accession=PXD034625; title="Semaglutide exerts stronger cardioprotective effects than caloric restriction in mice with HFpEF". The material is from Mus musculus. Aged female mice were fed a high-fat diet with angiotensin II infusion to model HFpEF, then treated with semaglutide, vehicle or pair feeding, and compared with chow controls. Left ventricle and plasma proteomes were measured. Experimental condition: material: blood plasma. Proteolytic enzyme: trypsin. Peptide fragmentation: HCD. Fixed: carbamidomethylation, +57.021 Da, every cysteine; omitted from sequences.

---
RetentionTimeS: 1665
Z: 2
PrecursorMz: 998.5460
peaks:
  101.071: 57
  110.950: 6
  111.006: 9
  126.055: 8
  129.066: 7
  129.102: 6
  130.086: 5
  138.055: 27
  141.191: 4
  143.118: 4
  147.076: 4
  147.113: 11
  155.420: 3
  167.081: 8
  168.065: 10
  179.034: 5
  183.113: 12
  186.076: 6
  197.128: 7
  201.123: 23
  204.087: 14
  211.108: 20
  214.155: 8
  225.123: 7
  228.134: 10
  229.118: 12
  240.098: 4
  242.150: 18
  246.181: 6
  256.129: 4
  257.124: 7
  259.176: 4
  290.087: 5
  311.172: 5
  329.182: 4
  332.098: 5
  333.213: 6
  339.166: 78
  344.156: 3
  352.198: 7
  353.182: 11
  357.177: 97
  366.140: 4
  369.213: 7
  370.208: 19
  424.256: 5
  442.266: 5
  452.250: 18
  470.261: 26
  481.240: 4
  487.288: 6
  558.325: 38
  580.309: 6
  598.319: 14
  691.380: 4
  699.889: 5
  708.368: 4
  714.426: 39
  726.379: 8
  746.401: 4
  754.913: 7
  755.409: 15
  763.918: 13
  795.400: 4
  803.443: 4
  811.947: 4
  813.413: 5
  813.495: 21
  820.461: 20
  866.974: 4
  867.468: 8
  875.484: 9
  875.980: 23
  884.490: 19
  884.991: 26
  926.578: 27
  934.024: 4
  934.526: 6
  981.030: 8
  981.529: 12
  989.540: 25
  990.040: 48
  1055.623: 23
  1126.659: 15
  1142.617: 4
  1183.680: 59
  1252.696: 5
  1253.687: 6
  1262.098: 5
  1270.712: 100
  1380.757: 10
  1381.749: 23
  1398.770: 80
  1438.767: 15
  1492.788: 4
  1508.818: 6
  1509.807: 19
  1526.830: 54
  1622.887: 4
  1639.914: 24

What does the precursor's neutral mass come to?
1995.077 Da, found by subtracting 1.00728 from the m/z and multiplying the difference by 2.

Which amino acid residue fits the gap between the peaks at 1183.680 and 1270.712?
Peak-to-peak difference 87.032; matches serine (S), residue mass 87.032.

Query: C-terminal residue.
Lysine (K).

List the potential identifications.
EVQLQQSGAELVK[Formyl]PGASVK
How sure: good, 90%

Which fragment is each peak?
1270.712: y13
357.177: b3
1398.770: y14
339.166: b3-H2O
1183.680: y12
101.071: imm Q
1526.830: y15
990.040: prec-NH3^2
714.426: y7
558.325: y6
926.578: y9
470.261: b4
884.991: y17^2+i
989.540: prec-H2O^2
1639.914: y16
1381.749: y14-NH3
1055.623: y10
201.123: a2
875.980: y17-NH3^2
813.495: y8
820.461: y16^2
211.108: b2-H2O
1509.807: y15-NH3
884.490: y17^2
370.208: QLQ internal
242.150: QL internal
452.250: b4-H2O
1438.767: b13
1126.659: y11
755.409: y15-NH3^2
598.319: b5
763.918: y15^2
229.118: b2
147.113: y1
228.134: VQ internal
1380.757: y14-H2O
875.484: y17-H2O^2
214.155: QL-CO internal
726.379: b6
257.124: QQ internal
754.913: y15-H2O^2
129.066: GA internal
333.213: y3
129.102: y1-H2O
1253.687: y13-NH3
580.309: b5-H2O
1508.818: y15-H2O
246.181: y2
934.526: y18^2+i
1252.696: y13-H2O
130.086: y1-NH3
813.413: b7
699.889: y14^2
442.266: a4
311.172: K[Formyl]PG internal
934.024: y18^2
795.400: b7-H2O
1622.887: y16-NH3
691.380: y14-NH3^2
708.368: b6-H2O
329.182: a3
811.947: y16-NH3^2
344.156: QQS internal

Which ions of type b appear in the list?
b2, b3, b4, b5, b6, b7 and b13.

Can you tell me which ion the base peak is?
The ion observed at m/z 1270.712 is y13. It represents the last 13 residues (SGAELVKPGASVK), charge 1+.